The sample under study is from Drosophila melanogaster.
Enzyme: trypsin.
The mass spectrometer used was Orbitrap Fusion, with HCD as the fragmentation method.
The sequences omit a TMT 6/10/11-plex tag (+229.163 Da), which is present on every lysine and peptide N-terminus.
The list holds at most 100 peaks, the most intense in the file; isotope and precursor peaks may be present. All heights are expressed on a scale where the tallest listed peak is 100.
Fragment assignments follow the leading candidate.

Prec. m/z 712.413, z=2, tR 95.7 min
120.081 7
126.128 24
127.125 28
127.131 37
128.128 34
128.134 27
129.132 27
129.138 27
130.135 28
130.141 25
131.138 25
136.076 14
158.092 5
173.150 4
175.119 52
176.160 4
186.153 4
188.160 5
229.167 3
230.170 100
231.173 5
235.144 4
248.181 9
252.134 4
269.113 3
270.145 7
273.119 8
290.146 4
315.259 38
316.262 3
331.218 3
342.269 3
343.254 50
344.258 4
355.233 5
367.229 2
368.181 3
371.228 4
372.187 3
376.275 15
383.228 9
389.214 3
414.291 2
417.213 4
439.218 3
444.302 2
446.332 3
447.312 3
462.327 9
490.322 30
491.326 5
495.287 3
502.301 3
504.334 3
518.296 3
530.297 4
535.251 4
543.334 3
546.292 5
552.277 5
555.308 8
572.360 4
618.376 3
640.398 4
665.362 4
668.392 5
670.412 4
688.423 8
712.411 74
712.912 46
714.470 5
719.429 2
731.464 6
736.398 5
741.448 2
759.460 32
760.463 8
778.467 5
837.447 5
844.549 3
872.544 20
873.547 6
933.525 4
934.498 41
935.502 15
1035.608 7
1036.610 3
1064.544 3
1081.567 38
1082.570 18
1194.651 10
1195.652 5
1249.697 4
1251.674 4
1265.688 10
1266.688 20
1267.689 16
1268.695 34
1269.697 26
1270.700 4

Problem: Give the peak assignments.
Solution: y1 +R 175.12; y2 +D 290.15; y3 +V 389.21; y4 +Y 552.28; y5 +I 665.36; y6 +A 736.40; y7 +T 837.45; y8 +P 934.50; y9 +F 1081.57; b1 +I 343.25; b2 +F 490.32; b4 +PT 688.42; b5 +A 759.46; b6 +I 872.54; b7 +Y 1035.61; b9 +VD 1249.70; y1-NH3 158.09; y2-NH3 273.12; y3-NH3 372.19; y4-NH3 535.25; y9-NH3 1064.54; b4-H2O 670.41; b5-H2O 741.45; a1 315.26; a2 462.33; a5 731.46; a6 844.55; p²⁺ 712.41; internal-PTA-H2O 252.13; internal-PTA 270.15; internal-PTAI 383.23; internal-FPTA 417.21; internal-PTAIY 546.29; immonium F 120.08; immonium Y 136.08; tag ion 230.17; reporter 126.13; reporter 127.13; reporter 127.13; reporter 128.13; reporter 128.13; reporter 129.13; reporter 129.14; reporter 130.14; reporter 130.14; reporter 131.14; tag ion M+1 231.17; a1 M+1 316.26; b1 M+1 344.26; b2 M+1 491.33; p²⁺ M+1 712.91; b5 M+1 760.46; b6 M+1 873.55; y8 M+1 935.50; b7 M+1 1036.61; y9 M+1 1082.57

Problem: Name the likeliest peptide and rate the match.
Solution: {"IFPTAIYVDR": "almost certain, 99%"}

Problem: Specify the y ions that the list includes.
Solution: y1, y2, y3, y4, y5, y6, y7, y8 and y9.

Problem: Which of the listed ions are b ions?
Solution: b1, b2, b4, b5, b6, b7 and b9.

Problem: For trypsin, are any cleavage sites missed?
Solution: No missed sites.